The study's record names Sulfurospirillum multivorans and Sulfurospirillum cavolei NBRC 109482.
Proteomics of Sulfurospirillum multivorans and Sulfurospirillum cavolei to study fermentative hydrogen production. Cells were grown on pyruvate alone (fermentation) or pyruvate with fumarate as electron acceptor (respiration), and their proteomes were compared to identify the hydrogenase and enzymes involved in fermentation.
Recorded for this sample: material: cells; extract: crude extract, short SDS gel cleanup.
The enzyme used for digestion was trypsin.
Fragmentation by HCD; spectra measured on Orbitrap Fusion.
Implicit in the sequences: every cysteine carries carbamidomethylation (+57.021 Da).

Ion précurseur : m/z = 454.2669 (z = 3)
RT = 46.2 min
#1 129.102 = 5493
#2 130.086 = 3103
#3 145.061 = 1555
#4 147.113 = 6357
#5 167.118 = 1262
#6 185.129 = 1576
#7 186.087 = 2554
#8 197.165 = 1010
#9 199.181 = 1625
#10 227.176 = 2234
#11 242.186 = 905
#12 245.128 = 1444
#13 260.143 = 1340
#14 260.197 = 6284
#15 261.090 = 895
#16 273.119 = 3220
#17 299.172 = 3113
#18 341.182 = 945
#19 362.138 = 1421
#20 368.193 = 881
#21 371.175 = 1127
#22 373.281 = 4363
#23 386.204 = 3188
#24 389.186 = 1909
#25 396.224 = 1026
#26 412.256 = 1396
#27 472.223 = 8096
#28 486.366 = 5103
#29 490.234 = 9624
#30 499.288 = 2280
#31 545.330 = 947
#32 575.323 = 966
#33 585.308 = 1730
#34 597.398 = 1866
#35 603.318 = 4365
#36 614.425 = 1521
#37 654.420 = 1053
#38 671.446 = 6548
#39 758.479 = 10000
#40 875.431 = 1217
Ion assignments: 147.113 y1 +K, 260.197 y2 +L, 373.281 y3 +L, 486.366 y4 +L, 614.425 y5 +Q, 671.446 y6 +G, 758.479 y7 +S, 260.143 b2 +KM, 389.186 b3 +E, 490.234 b4 +T, 603.318 b5 +L, 875.431 b8 +SGQ, 129.102 y1-H2O, 130.086 y1-NH3, 242.186 y2-H2O, 597.398 y5-NH3, 654.420 y6-NH3, 371.175 b3-H2O, 472.223 b4-H2O, 585.308 b5-H2O, 575.323 a5, 145.061 internal SG, 186.087 internal GQ, 199.181 internal LL-CO, 227.176 internal LL, 261.090 internal ME, 273.119 internal SGQ, 299.172 internal GQL, 362.138 internal MET, 386.204 internal LSGQ, 412.256 internal GQLL
Peptide matches:
1. KMETLSGQLLLK (99%)
Monoisotopic mass: 1359.7796 Da | Mass error: -0.5 ppm | Bonds covered: 10 of 11 | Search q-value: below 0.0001 | Taxon: Sulfurospirillum multivorans | Observed mass: 1359.779 Da | Stretches of unproven order: K1-M2